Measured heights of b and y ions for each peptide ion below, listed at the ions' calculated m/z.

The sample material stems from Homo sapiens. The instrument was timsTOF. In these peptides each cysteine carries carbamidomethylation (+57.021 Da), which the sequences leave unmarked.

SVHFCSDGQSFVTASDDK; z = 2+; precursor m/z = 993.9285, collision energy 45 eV
mz=464.1987 rel_int=315 ann=y4
mz=535.2358 rel_int=1000 ann=y5
mz=718.2977 rel_int=144 ann=b6
mz=833.3246 rel_int=293 ann=b7
mz=1097.5110 rel_int=122 ann=y10

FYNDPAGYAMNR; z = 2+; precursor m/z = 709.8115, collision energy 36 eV
mz=420.2024 rel_int=303 ann=y3
mz=425.1819 rel_int=639 ann=b3
mz=491.2395 rel_int=394 ann=y4
mz=540.2089 rel_int=459 ann=b4
mz=654.3028 rel_int=754 ann=y5
mz=711.3243 rel_int=394 ann=y6
mz=765.3203 rel_int=426 ann=b7
mz=782.3614 rel_int=353 ann=y7
mz=879.4141 rel_int=1000 ann=y8
mz=994.4411 rel_int=434 ann=y9
mz=1108.4840 rel_int=746 ann=y10

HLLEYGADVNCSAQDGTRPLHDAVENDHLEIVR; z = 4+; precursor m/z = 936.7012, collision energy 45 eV
mz=251.1503 rel_int=1000 ann=b2
mz=493.2769 rel_int=598 ann=b4
mz=499.7507 rel_int=974 ann=b9++
mz=629.3981 rel_int=795 ann=y5
mz=636.7875 rel_int=837 ann=b11++
mz=656.3402 rel_int=479 ann=b5
mz=713.3617 rel_int=675 ann=b6
mz=766.4570 rel_int=77 ann=y6
mz=881.4839 rel_int=649 ann=y7
mz=899.4258 rel_int=470 ann=b8
mz=998.4942 rel_int=436 ann=b9
mz=1036.0376 rel_int=94 ann=y18++
mz=1373.6517 rel_int=427 ann=y24++
mz=1375.1354 rel_int=94 ann=b25++
mz=1516.2180 rel_int=205 ann=y27++

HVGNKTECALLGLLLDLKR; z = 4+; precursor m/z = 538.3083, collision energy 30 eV
mz=237.1346 rel_int=360 ann=b2
mz=303.2139 rel_int=216 ann=y2
mz=379.2502 rel_int=462 ann=y6++
mz=383.6957 rel_int=315 ann=b7++
mz=408.1990 rel_int=308 ann=b4
mz=416.2980 rel_int=291 ann=y3
mz=463.7111 rel_int=51 ann=b8++
mz=464.3029 rel_int=219 ann=y8++
mz=499.2296 rel_int=216 ann=b9++
mz=531.3250 rel_int=548 ann=y4
mz=555.7717 rel_int=641 ann=b10++
mz=612.3137 rel_int=264 ann=b11++
mz=637.3416 rel_int=144 ann=b6
mz=640.8244 rel_int=418 ann=b12++
mz=644.4090 rel_int=1000 ann=y5
mz=697.3665 rel_int=298 ann=b13++
mz=757.4930 rel_int=188 ann=y6
mz=870.5771 rel_int=161 ann=y7
mz=927.5986 rel_int=226 ann=y8
mz=997.4520 rel_int=147 ann=b9
mz=1153.7667 rel_int=140 ann=y10
mz=1280.6416 rel_int=219 ann=b12

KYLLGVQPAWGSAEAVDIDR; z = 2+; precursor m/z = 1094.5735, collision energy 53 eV
mz=518.3337 rel_int=962 ann=b4
mz=575.3552 rel_int=812 ann=b5
mz=674.4236 rel_int=1000 ann=b6
mz=688.3624 rel_int=638 ann=y6
mz=802.4822 rel_int=812 ann=b7
mz=970.5720 rel_int=938 ann=b9
mz=975.4742 rel_int=400 ann=y9
mz=1032.4956 rel_int=275 ann=y10
mz=1386.6648 rel_int=262 ann=y13

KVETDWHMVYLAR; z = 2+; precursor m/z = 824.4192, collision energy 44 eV
mz=359.2401 rel_int=566 ann=y3
mz=458.2609 rel_int=655 ann=b4
mz=573.2878 rel_int=310 ann=b5
mz=621.3719 rel_int=575 ann=y5
mz=752.4124 rel_int=1000 ann=y6
mz=889.4713 rel_int=283 ann=y7
mz=1075.5505 rel_int=469 ann=y8

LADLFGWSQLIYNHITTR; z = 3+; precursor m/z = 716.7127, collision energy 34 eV
mz=300.1554 rel_int=568 ann=b3
mz=413.2395 rel_int=232 ann=b4
mz=452.7354 rel_int=282 ann=y7++
mz=490.2984 rel_int=277 ann=y4
mz=560.3079 rel_int=400 ann=b5
mz=617.3293 rel_int=382 ann=b6
mz=627.3573 rel_int=259 ann=y5
mz=673.3647 rel_int=1000 ann=y11++
mz=741.4002 rel_int=282 ann=y6
mz=766.4044 rel_int=354 ann=y12++
mz=794.9152 rel_int=418 ann=y13++
mz=868.4494 rel_int=273 ann=y14++
mz=904.4636 rel_int=64 ann=y7
mz=924.9914 rel_int=504 ann=y15++
mz=982.5049 rel_int=368 ann=y16++
mz=1017.5476 rel_int=341 ann=y8
mz=1018.0234 rel_int=318 ann=y17++
mz=1018.4993 rel_int=345 ann=b9
mz=1130.6317 rel_int=164 ann=y9

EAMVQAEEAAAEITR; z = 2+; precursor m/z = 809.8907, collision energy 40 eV
mz=201.0870 rel_int=270 ann=b2
mz=276.1666 rel_int=376 ann=y2
mz=332.1275 rel_int=810 ann=b3
mz=389.2507 rel_int=176 ann=y3
mz=431.1959 rel_int=586 ann=b4
mz=518.2933 rel_int=386 ann=y4
mz=559.2545 rel_int=285 ann=b5
mz=589.3304 rel_int=602 ann=y5
mz=630.2916 rel_int=376 ann=b6
mz=660.3675 rel_int=490 ann=y6
mz=731.4046 rel_int=802 ann=y7
mz=759.3342 rel_int=228 ann=b7
mz=860.4472 rel_int=767 ann=y8
mz=888.3768 rel_int=114 ann=b8
mz=959.4139 rel_int=176 ann=b9
mz=989.4898 rel_int=1000 ann=y9
mz=1030.4509 rel_int=109 ann=b10
mz=1060.5270 rel_int=616 ann=y10
mz=1101.4882 rel_int=22 ann=b11
mz=1188.5854 rel_int=599 ann=y11
mz=1230.5306 rel_int=131 ann=b12
mz=1287.6539 rel_int=151 ann=y12